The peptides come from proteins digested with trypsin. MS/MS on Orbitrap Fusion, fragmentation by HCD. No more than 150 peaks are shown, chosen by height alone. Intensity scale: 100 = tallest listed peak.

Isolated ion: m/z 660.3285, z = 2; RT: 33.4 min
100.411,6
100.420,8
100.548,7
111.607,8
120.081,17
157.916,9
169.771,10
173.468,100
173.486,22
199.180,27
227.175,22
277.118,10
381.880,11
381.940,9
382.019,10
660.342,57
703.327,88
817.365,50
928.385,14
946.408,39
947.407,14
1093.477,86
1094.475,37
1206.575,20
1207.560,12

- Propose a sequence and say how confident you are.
  ILFENPDENTK [high, 99%]

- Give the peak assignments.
    703.327 y6
  817.365 y7 +N
  946.408 y8 +E
  1093.477 y9 +F
  1206.575 y10 +L
  227.175 b2 +IL
  199.180 a2
  277.118 FE internal
  120.081 Imm-F
  947.407 y8 M+1
  1094.475 y9 M+1

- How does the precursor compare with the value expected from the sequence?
  The calculated value is m/z 660.3275, and the resulting error is +1.5 ppm.